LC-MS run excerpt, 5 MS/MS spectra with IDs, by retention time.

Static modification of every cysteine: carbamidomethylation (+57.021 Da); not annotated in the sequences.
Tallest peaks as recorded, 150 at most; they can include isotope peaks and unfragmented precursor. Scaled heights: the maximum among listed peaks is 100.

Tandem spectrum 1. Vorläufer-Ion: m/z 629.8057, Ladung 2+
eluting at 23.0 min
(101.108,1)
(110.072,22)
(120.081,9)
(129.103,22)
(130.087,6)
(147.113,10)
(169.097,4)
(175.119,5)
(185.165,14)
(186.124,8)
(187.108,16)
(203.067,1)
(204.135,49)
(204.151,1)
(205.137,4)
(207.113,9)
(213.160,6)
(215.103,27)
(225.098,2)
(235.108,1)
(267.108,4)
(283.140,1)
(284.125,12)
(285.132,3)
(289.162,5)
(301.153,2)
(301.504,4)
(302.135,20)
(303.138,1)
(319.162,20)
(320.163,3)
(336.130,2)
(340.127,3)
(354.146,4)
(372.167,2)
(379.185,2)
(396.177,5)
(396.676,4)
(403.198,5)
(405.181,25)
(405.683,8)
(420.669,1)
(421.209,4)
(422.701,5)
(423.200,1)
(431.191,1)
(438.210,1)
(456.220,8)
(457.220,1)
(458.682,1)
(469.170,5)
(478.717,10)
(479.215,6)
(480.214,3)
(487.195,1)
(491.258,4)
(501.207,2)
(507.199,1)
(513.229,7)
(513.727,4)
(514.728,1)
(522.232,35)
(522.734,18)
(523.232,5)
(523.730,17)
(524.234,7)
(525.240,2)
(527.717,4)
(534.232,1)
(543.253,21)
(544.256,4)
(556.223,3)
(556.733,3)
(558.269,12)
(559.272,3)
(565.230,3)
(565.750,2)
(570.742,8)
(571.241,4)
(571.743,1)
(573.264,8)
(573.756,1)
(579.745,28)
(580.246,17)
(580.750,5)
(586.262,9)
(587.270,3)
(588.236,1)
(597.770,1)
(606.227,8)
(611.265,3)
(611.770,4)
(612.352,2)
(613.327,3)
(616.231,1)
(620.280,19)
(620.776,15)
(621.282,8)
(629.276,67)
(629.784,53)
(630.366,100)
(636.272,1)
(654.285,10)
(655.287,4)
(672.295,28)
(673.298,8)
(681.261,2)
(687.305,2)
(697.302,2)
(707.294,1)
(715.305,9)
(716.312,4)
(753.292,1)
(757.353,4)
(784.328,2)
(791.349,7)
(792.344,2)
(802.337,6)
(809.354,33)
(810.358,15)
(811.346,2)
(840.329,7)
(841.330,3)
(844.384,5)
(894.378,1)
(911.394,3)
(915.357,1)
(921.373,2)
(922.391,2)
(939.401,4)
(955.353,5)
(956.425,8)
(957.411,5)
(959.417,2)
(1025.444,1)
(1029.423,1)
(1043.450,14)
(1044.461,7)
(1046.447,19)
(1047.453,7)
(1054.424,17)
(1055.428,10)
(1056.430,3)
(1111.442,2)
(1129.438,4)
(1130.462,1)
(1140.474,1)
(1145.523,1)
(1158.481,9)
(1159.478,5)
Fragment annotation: imm. H at 110.072 | y1 at 175.119 | a2 at 185.165 | b2 at 213.160 | y5-NH3^2 at 302.135 | y6^2 at 379.185 | y7^2 at 422.701 | y7^2 13C at 423.200 | b9^2 at 478.717 | b9^2 13C at 479.215 | y4 at 491.258 | y9^2 at 523.730 | y9^2 13C at 524.234 | b10-NH3^2 at 534.232 | y10^2 at 573.264 | y6 at 757.353 | y7 at 844.384 | b9 at 956.425 | y8 at 959.417 | y9-NH3 at 1029.423 | y9 at 1046.447 | y9 13C at 1047.453 | y10 at 1145.523
Best match: LVSDSHESTQR
Certainty: 99%
Formula: C50H83N17O21 | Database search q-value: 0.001

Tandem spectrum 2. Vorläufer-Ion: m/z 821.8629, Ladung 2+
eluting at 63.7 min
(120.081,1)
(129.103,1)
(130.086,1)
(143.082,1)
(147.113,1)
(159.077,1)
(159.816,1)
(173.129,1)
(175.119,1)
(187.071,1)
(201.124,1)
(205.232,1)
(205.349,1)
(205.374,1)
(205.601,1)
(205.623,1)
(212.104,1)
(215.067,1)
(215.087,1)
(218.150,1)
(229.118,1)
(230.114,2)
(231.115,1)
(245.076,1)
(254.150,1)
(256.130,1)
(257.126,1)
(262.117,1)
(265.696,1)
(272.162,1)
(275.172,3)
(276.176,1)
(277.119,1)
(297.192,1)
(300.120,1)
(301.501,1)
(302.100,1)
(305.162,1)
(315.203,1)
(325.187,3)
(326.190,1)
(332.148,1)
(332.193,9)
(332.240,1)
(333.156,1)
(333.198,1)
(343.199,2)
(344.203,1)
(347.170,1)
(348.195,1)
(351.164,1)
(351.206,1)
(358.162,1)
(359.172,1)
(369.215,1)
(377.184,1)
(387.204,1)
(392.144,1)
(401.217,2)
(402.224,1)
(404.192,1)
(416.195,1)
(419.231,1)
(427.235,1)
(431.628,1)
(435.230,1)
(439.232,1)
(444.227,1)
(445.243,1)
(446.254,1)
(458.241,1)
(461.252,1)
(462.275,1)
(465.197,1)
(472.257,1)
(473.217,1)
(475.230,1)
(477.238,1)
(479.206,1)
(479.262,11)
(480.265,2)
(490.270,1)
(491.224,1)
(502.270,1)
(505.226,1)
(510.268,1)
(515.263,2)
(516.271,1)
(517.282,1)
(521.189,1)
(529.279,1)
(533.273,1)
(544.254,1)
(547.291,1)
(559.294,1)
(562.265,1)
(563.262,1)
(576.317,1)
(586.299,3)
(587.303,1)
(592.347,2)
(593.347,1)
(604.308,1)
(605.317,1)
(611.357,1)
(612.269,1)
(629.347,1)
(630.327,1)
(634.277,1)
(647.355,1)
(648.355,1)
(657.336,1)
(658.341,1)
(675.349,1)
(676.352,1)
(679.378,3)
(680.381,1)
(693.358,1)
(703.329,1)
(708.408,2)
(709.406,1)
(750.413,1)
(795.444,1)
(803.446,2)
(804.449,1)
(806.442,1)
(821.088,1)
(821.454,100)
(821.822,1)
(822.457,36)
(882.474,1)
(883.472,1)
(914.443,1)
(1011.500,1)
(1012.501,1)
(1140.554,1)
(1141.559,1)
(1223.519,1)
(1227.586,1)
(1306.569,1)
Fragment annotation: a2 at 159.077 | y1 at 175.119 | b2 at 187.071 | b3 at 302.100 | y3 at 401.217 | y3 13C at 402.224 | y10-NH3^2 at 562.265 | y5 at 611.357 | y6 at 708.408 | y6 13C at 709.406 | y7 at 795.444 | y8 at 882.474 | y8 13C at 883.472 | y9 at 1011.500 | y9 13C at 1012.501 | y10 at 1140.554 | y10 13C at 1141.559 | y11 at 1227.586
Best match: DADNSEESSPPLPER
Certainty: 90%
Formula: C66H103N19O30 | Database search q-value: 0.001

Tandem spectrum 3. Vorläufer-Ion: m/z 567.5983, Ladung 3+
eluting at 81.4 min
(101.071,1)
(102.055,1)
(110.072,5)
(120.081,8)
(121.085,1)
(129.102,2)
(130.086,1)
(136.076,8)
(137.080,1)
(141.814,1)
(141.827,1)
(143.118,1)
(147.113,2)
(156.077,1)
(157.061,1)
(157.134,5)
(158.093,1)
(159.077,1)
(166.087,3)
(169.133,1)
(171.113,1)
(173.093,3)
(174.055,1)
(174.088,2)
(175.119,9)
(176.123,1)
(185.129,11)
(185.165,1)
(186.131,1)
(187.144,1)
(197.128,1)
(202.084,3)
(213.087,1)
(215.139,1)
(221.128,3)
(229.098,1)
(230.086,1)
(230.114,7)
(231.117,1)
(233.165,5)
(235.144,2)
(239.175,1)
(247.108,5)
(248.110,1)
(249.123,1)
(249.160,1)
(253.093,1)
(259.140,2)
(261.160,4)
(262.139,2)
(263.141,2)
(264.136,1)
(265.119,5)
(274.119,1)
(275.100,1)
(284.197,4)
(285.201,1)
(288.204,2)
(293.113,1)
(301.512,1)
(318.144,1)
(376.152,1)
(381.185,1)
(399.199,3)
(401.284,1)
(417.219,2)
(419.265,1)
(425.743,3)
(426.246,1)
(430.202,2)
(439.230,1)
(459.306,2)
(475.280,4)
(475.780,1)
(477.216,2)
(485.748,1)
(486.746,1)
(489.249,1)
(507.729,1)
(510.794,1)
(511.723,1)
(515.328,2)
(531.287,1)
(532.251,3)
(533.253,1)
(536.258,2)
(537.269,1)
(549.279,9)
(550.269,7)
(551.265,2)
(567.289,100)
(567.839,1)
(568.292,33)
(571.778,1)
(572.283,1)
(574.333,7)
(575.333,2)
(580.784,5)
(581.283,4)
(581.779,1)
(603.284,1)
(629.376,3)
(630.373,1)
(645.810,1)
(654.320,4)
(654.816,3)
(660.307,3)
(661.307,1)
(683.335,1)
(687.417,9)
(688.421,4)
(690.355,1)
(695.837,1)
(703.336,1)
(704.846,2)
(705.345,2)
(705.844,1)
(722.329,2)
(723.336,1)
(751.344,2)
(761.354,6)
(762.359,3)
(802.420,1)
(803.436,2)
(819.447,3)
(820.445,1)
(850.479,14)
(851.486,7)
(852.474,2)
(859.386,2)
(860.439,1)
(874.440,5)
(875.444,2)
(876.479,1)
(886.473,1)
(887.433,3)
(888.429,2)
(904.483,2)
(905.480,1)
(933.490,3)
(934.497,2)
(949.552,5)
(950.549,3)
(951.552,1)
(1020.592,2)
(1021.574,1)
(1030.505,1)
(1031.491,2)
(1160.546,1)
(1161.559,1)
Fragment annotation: a1 at 102.055 | imm. H at 110.072 | imm. F at 120.081 | imm. F 13C at 121.085 | y1-H2O at 129.102 | y1-NH3 at 130.086 | imm. Y at 136.076 | imm. Y 13C at 137.080 | y1 at 147.113 | y2 at 262.139 | a2 at 265.119 | b2-H2O at 275.100 | b2 at 293.113 | b3-H2O at 376.152 | y3-H2O at 381.185 | y3 at 399.199 | y6^2 at 430.202 | internal STLH at 439.230 | y7^2 at 486.746 | y4 at 536.258 | y8^2 at 537.269 | y9-H2O^2 at 571.778 | y9-H2O^2 13C at 572.283 | y9^2 at 580.784 | y9^2 13C at 581.283 | y9^2 13C2 at 581.779 | y10-NH3^2 at 645.810 | y10^2 at 654.320 | y10^2 13C at 654.816 | y11-H2O^2 at 695.837 | y11^2 at 704.846 | y11^2 13C at 705.345 | y11^2 13C2 at 705.844 | y5 at 722.329 | y5 13C at 723.336 | y6 at 859.386 | y9 at 1160.546 | y9 13C at 1161.559
Best match: EYTFSTLHWHHDK
Certainty: 99%
Formula: C79H105N21O22 | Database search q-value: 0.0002

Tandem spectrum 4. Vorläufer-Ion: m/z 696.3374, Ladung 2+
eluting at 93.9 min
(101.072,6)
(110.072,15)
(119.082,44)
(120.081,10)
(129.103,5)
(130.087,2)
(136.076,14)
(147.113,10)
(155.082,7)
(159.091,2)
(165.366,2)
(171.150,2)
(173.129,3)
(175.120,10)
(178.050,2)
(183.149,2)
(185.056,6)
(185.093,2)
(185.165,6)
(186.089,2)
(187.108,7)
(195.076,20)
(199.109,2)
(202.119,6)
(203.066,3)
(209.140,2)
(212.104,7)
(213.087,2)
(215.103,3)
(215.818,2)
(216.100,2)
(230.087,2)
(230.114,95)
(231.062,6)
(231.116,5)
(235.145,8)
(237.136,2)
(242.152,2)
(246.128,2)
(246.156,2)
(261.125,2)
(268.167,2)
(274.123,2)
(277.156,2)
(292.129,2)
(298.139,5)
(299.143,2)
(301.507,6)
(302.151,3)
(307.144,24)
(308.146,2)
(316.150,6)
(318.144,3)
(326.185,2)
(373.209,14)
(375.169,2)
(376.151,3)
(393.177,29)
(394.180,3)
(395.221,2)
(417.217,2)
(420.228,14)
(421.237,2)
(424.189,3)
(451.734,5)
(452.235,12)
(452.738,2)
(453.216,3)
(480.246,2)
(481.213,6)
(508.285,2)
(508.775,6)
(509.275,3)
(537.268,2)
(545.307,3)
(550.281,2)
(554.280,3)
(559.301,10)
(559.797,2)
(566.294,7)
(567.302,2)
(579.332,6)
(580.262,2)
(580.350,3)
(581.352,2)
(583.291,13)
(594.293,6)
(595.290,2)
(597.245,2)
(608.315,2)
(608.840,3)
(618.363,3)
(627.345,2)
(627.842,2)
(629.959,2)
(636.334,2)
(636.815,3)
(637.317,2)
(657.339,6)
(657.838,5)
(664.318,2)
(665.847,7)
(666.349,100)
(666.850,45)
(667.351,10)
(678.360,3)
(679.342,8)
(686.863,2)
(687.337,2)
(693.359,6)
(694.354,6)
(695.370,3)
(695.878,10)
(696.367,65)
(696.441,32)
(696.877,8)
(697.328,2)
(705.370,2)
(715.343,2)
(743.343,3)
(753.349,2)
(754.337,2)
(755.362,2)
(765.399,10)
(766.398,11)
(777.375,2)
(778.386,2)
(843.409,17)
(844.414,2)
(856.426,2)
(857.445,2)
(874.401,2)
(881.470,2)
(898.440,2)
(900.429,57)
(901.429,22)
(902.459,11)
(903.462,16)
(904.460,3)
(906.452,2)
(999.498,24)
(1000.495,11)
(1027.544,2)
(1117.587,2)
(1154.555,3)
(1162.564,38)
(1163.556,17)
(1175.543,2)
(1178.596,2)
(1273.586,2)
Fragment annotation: imm. Q at 101.072 | y1-H2O at 129.103 | y1-NH3 at 130.087 | imm. Y at 136.076 | y1 at 147.113 | internal GP at 155.082 | a2 at 202.119 | b2-H2O at 212.104 | b2-NH3 at 213.087 | b2 at 230.114 | b2 13C at 231.116 | internal IC-CO at 246.128 | internal PY at 261.125 | internal IC at 274.123 | internal YI at 277.156 | internal QY at 292.129 | y2 at 307.144 | y2 13C at 308.146 | internal GPY at 318.144 | b3-H2O at 375.169 | b3-NH3 at 376.151 | b3 at 393.177 | b3 13C at 394.180 | internal YVGP at 417.217 | y3 at 420.228 | internal PYY at 424.189 | internal PYYI at 537.268 | y4 at 583.291 | precursor-H2O^2 at 687.337 | y6 at 843.409 | y6 13C at 844.414 | y7 at 900.429 | y7 13C at 901.429 | y8 at 999.498 | y8 13C at 1000.495 | y9 at 1162.564 | y10-NH3 at 1273.586
Best match: TQYVGPYYICK
Certainty: 99%
Formula: C65H94N14O18S | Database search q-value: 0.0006

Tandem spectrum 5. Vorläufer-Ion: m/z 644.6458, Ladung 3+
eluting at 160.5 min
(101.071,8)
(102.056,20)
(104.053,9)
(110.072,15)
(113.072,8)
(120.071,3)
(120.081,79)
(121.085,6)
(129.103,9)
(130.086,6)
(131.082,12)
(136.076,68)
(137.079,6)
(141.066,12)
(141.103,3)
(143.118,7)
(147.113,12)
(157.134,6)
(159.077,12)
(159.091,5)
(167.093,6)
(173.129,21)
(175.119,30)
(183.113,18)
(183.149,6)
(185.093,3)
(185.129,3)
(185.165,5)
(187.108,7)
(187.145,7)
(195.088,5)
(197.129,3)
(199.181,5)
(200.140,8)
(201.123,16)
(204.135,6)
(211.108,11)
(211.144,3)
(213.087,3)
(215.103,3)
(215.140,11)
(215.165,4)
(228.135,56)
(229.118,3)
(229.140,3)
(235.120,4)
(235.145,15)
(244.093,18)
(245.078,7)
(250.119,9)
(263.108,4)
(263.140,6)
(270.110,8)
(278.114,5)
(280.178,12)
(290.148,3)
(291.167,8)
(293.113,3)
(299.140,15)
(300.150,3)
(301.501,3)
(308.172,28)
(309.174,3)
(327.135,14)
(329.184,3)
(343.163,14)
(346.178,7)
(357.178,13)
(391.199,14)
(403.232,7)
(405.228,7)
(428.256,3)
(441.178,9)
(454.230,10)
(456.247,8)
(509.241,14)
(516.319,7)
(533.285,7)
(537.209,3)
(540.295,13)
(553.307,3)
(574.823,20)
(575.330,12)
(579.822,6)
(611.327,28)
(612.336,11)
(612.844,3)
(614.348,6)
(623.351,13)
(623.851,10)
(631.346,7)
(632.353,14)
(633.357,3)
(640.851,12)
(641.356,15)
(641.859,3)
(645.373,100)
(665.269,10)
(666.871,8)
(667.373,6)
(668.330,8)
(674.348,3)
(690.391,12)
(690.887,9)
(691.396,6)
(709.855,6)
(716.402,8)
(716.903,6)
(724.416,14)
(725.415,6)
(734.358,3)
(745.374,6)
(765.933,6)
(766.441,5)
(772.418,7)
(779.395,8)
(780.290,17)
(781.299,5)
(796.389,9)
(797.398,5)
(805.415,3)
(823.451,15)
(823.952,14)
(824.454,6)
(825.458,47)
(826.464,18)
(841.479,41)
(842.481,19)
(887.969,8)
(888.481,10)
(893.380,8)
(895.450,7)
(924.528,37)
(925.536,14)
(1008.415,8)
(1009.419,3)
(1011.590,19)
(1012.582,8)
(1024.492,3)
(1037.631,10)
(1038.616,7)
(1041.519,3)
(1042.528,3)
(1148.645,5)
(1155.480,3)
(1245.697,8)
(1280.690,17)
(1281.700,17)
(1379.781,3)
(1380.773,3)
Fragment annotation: imm. Q at 101.071 | imm. E at 102.056 | imm. M at 104.053 | imm. F at 120.081 | imm. F 13C at 121.085 | y1-H2O at 129.103 | y1-NH3 at 130.086 | imm. Y at 136.076 | imm. Y 13C at 137.079 | a2 at 143.118 | y1 at 147.113 | y2-NH3 at 187.108 | y2 at 204.135 | y3 at 291.167 | y4 at 454.230 | y5 at 553.307 | y6 at 668.330 | b8 at 745.374 | y7 at 796.389 | y7 13C at 797.398 | y8 at 895.450 | y9 at 1024.492
Best match: LGFPMGAAYEVQDVYSGK
Certainty: 90%
Formula: C88H130N20O27S | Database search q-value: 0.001
Probably co-isolated: LNYYVGGEIVTIAHLDR, charge 3, m/z 645.01; its peaks: y1 at 175.119 | b2 at 228.135 | y2 at 290.148 | b3 at 391.199 | y3 at 403.232 | y5 at 611.327 | y6 at 724.416 | y7 at 825.458 | y8 at 924.528

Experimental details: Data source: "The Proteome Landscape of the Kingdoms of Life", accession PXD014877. Experimental condition: organism: Gallus gallus; fraction: high-pH fraction 7. Digestion enzyme: trypsin. MS instrument: Q Exactive | fragmentation: HCD.